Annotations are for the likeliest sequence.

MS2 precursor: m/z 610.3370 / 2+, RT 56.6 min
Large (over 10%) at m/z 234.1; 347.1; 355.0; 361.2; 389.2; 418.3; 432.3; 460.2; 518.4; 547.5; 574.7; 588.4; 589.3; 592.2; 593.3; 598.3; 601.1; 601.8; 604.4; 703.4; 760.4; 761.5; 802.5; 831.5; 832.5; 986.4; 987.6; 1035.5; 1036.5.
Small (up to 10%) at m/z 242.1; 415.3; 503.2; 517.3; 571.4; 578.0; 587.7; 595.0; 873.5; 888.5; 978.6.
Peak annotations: 234.1: y2+ +SK, 347.1: y3+ +I, 418.3: y4+ +A, 604.4: y6+ +GE, 703.4: y7+ +V, 760.4: y8+ +G, 831.5: y9+ +A, 978.6: y10+ +F, 1035.5: y11+ +G, 518.4: y11++, 242.1: b3+ +ALG, 389.2: b4+ +F, 460.2: b5+ +A, 517.3: b6+ +G, 802.5: b9+ +VGE, 873.5: b10+ +A, 986.4: b11+ +I, 598.3: b7-H2O+, 361.2: a4+, 432.3: a5+, 588.4: a7+, 601.1: prec-H2O++, 761.5: y8+ iso1, 832.5: y9+ iso1, 987.6: b11+ iso1, 1036.5: y11+ iso1
ID: ALGFAGVGEAISK (very strong)
Calculated mass: 1218.6608 Da; Share of listed intensity explained: 80%; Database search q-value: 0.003; Observed mass: 1218.659 Da; Termini: one end was not made by the enzyme

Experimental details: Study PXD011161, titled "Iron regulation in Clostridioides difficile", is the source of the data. Sample: Clostridioides difficile 050-P50-2011. Sample details: material: cells (cytoplasmic proteome); genotype: wild type; treatment: high iron; dose: 15 µM iron; time: exponential growth phase; medium: Clostridium difficile minimal medium (CDMM). The proteins were cleaved with trypsin. MS2 spectra: CID, acquired on LTQ Orbitrap Elite. Fragments were measured at unit resolution, so match them within 0.5 m/z.